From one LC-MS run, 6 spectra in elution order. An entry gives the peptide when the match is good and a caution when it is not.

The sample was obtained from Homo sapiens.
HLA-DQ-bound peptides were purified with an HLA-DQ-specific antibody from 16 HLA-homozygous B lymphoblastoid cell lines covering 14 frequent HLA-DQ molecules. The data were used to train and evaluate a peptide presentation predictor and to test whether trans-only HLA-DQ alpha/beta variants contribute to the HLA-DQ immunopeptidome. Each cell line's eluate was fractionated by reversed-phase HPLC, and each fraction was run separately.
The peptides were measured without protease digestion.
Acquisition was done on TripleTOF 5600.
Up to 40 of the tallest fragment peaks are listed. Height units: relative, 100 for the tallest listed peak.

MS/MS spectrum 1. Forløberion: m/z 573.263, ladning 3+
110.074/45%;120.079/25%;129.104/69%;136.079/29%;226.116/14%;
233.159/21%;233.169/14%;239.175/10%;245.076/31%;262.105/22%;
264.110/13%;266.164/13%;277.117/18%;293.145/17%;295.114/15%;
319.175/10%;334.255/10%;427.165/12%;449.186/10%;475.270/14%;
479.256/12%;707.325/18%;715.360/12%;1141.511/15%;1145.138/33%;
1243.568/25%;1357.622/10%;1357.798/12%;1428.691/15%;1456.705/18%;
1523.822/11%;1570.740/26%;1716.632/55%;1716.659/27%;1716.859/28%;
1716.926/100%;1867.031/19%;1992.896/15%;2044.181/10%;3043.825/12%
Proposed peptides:
  LFM(+15.99)ETSAKTSMNVNE (confidence 60%)
  LFMETSAKTSM(+15.99)NVNE (confidence 30%)
Same sequence; the site is what is uncertain.
Protein's organism: Homo sapiens
Ions assigned under the best match:
110.074/45% <?>;120.079/25% <immonium F>;129.104/69% <?>;136.079/29% <?>;226.116/14% <?>;
233.159/21% <?>;233.169/14% <a2>;239.175/10% <?>;245.076/31% <y2-NH3>;262.105/22% <y2>;
264.110/13% <?>;266.164/13% <?>;277.117/18% <?>;293.145/17% <?>;295.114/15% <?>;
319.175/10% <?>;334.255/10% <?>;427.165/12% <?>;449.186/10% <?>;475.270/14% <?>;
479.256/12% <?>;707.325/18% <b6-H2O>;715.360/12% <?>;1141.511/15% <?>;1145.138/33% <?>;
1243.568/25% <b11>;1357.622/10% <b12>;1357.798/12% <?>;1428.691/15% <a13>;1456.705/18% <b13>;
1523.822/11% <?>;1570.740/26% <b14>;1716.632/55% <?>;1716.659/27% <?>;1716.859/28% <?>;
1716.926/100% <?>;1867.031/19% <?>;1992.896/15% <?>;2044.181/10% <?>;3043.825/12% <?>

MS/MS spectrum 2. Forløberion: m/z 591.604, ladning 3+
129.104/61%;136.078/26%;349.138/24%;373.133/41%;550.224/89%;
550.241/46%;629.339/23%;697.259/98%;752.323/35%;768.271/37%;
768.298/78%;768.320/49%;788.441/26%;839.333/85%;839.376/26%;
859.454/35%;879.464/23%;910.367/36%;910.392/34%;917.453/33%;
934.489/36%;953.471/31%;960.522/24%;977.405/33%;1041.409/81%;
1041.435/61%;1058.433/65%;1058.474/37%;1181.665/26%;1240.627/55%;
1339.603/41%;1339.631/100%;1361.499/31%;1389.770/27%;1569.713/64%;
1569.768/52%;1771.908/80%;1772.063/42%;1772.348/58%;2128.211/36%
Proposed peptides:
  RYDDM(+15.99)AAAMKAVTEQG (confidence 99%)
PTMs: oxidation on M5; Formula: C72H117N21O27S2; Theoretical neutral mass: 1771.7869 Da; Explained intensity: 36%; Protein's organism: Homo sapiens
Ions assigned:
129.104/61% <?>;136.078/26% <immonium Y>;349.138/24% <b5++>;373.133/41% <?>;550.224/89% <b4>;
550.241/46% <?>;629.339/23% <?>;697.259/98% <b5>;752.323/35% <?>;768.271/37% <?>;
768.298/78% <b6>;768.320/49% <?>;788.441/26% <?>;839.333/85% <b7>;839.376/26% <?>;
859.454/35% <?>;879.464/23% <?>;910.367/36% <b8>;910.392/34% <?>;917.453/33% <y9-NH3>;
934.489/36% <?>;953.471/31% <?>;960.522/24% <?>;977.405/33% <b9-CH4SO>;1041.409/81% <b9>;
1041.435/61% <?>;1058.433/65% <?>;1058.474/37% <?>;1181.665/26% <?>;1240.627/55% <?>;
1339.603/41% <b12>;1339.631/100% <?>;1361.499/31% <?>;1389.770/27% <?>;1569.713/64% <b14>;
1569.768/52% <?>;1771.908/80% <?>;1772.063/42% <?>;1772.348/58% <?>;2128.211/36% <?>

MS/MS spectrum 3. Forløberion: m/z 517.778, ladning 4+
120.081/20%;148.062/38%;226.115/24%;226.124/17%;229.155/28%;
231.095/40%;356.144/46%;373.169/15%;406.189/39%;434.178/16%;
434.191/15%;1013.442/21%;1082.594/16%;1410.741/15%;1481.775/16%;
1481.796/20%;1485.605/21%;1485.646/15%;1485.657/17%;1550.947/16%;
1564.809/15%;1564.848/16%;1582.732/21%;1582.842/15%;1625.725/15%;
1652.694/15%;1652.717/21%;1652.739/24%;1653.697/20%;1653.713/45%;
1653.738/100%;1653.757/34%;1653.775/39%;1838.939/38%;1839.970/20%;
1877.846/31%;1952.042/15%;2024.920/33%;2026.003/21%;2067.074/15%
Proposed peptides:
  RKSIYRYDLASGATEQLP (confidence 90%)
PTMs: none; Formula: C91H146N26O29; Theoretical neutral mass: 2067.0749 Da; Explained intensity: 13%; Protein's organism: Homo sapiens
Ions assigned:
120.081/20% <?>;148.062/38% <?>;226.115/24% <?>;226.124/17% <?>;229.155/28% <y2>;
231.095/40% <?>;356.144/46% <?>;373.169/15% <?>;406.189/39% <?>;434.178/16% <?>;
434.191/15% <?>;1013.442/21% <?>;1082.594/16% <b8>;1410.741/15% <b12>;1481.775/16% <?>;
1481.796/20% <b13>;1485.605/21% <?>;1485.646/15% <?>;1485.657/17% <?>;1550.947/16% <?>;
1564.809/15% <b14-H2O>;1564.848/16% <?>;1582.732/21% <?>;1582.842/15% <b14>;1625.725/15% <?>;
1652.694/15% <?>;1652.717/21% <?>;1652.739/24% <?>;1653.697/20% <?>;1653.713/45% <?>;
1653.738/100% <?>;1653.757/34% <?>;1653.775/39% <?>;1838.939/38% <?>;1839.970/20% <b16>;
1877.846/31% <?>;1952.042/15% <?>;2024.920/33% <?>;2026.003/21% <?>;2067.074/15% <?>

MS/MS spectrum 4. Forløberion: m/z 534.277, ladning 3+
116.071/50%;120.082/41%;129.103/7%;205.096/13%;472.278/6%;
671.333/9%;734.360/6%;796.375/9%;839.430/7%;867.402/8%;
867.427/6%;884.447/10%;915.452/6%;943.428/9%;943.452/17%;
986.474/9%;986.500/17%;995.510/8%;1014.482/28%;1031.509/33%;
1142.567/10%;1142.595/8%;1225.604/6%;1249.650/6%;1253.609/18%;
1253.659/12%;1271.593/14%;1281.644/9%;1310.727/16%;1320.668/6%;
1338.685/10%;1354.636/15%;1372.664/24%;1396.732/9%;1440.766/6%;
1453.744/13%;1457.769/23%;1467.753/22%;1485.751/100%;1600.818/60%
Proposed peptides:
  FGFYRSGQAKETIP (confidence 99%)
PTMs: none; Formula: C74H109N19O21; Theoretical neutral mass: 1599.8045 Da; Explained intensity: 68%; Protein's organism: Homo sapiens
Ions assigned:
116.071/50% <y1>;120.082/41% <immonium F>;129.103/7% <?>;205.096/13% <b2>;472.278/6% <internal KETI>;
671.333/9% <b5>;734.360/6% <b13-H2O++>;796.375/9% <?>;839.430/7% <?>;867.402/8% <?>;
867.427/6% <?>;884.447/10% <?>;915.452/6% <a8>;943.428/9% <?>;943.452/17% <b8>;
986.474/9% <?>;986.500/17% <?>;995.510/8% <?>;1014.482/28% <b9>;1031.509/33% <?>;
1142.567/10% <b10>;1142.595/8% <?>;1225.604/6% <?>;1249.650/6% <y11>;1253.609/18% <b11-H2O>;
1253.659/12% <?>;1271.593/14% <b11>;1281.644/9% <?>;1310.727/16% <?>;1320.668/6% <?>;
1338.685/10% <?>;1354.636/15% <b12-H2O>;1372.664/24% <b12>;1396.732/9% <y12>;1440.766/6% <?>;
1453.744/13% <y13>;1457.769/23% <?>;1467.753/22% <b13-H2O>;1485.751/100% <b13>;1600.818/60% <precursor>

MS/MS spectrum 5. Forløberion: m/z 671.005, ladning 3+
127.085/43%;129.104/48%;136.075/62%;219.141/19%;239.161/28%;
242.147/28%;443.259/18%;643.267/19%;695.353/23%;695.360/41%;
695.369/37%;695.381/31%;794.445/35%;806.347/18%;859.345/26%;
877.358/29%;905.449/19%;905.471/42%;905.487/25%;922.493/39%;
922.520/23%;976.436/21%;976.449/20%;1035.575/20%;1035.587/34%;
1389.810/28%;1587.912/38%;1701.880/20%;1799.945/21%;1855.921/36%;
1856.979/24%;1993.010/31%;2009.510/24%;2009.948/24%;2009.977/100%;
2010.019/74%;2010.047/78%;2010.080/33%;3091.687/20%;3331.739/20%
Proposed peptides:
  GPGGTSDAYAVIQVGKEKYA (confidence 90%)
PTMs: none; Formula: C89H139N23O30; Theoretical neutral mass: 2010.0058 Da; Explained intensity: 34%; Protein's organism: Homo sapiens
Ions assigned:
127.085/43% <a2>;129.104/48% <?>;136.075/62% <immonium Y>;219.141/19% <?>;239.161/28% <?>;
242.147/28% <?>;443.259/18% <internal GKEK>;643.267/19% <b8>;695.353/23% <?>;695.360/41% <?>;
695.369/37% <y6>;695.381/31% <?>;794.445/35% <y7>;806.347/18% <b9>;859.345/26% <b10-H2O>;
877.358/29% <b10>;905.449/19% <?>;905.471/42% <y8-NH3>;905.487/25% <?>;922.493/39% <y8>;
922.520/23% <?>;976.436/21% <b11>;976.449/20% <?>;1035.575/20% <?>;1035.587/34% <y9>;
1389.810/28% <?>;1587.912/38% <?>;1701.880/20% <?>;1799.945/21% <y17>;1855.921/36% <?>;
1856.979/24% <?>;1993.010/31% <?>;2009.510/24% <?>;2009.948/24% <?>;2009.977/100% <?>;
2010.019/74% <?>;2010.047/78% <?>;2010.080/33% <?>;3091.687/20% <?>;3331.739/20% <?>

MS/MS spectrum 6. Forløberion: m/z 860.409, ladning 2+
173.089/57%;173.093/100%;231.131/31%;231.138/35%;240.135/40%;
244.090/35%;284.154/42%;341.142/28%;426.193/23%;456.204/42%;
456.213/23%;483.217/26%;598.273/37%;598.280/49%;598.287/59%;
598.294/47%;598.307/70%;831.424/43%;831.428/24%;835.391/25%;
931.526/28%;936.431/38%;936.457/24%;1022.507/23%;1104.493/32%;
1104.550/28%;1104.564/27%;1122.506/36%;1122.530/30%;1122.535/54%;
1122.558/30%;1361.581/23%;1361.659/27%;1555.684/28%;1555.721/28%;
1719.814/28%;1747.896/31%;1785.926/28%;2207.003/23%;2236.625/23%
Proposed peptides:
  GPSVDPWGGTPAPAAGEGP (confidence 60%)
Ions assigned:
173.089/57% <?>;173.093/100% <y2>;231.131/31% <?>;231.138/35% <?>;240.135/40% <internal APA>;
244.090/35% <?>;284.154/42% <?>;341.142/28% <?>;426.193/23% <?>;456.204/42% <?>;
456.213/23% <b5>;483.217/26% <?>;598.273/37% <?>;598.280/49% <?>;598.287/59% <y7>;
598.294/47% <?>;598.307/70% <?>;831.424/43% <?>;831.428/24% <?>;835.391/25% <?>;
931.526/28% <?>;936.431/38% <b10-H2O>;936.457/24% <?>;1022.507/23% <?>;1104.493/32% <?>;
1104.550/28% <?>;1104.564/27% <?>;1122.506/36% <?>;1122.530/30% <b12>;1122.535/54% <?>;
1122.558/30% <?>;1361.581/23% <?>;1361.659/27% <b15>;1555.684/28% <?>;1555.721/28% <?>;
1719.814/28% <precursor>;1747.896/31% <?>;1785.926/28% <?>;2207.003/23% <?>;2236.625/23% <?>